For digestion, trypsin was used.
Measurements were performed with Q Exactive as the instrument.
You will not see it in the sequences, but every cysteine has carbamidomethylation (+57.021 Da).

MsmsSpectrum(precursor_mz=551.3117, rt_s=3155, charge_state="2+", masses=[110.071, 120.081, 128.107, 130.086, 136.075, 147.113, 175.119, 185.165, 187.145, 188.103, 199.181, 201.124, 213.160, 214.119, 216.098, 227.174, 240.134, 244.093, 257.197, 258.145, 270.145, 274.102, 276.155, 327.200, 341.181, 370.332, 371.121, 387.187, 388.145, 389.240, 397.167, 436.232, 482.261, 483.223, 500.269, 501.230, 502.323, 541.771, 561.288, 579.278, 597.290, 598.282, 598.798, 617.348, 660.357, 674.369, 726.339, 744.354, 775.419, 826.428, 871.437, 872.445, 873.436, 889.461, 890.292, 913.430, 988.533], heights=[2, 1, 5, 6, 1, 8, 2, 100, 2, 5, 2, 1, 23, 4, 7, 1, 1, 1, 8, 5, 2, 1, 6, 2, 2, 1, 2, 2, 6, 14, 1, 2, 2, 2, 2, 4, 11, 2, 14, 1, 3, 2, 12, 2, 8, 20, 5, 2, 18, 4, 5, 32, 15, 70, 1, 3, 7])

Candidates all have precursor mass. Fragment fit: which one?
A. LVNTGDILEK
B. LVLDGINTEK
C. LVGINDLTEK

Final answer: A, LVNTGDILEK. b and y ions matched: 11 for A, 5 for B and 5 for C.

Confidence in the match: 99%
Fragment matches: 130.086 y1-NH3; 147.113 y1; 185.165 a2; 188.103 NT-CO internal; 199.181 IL-CO internal; 213.160 b2; 214.119 VN internal; 216.098 NT internal; 227.174 IL internal; 258.145 y2-H2O; 274.102 TGD internal; 276.155 y2; 327.200 b3; 387.187 TGDI internal; 388.145 NTGD internal; 389.240 y3; 436.232 y8-H2O^2; 502.323 y4; 617.348 y5; 674.369 y6; 775.419 y7; 872.445 y8-NH3; 889.461 y8; 988.533 y9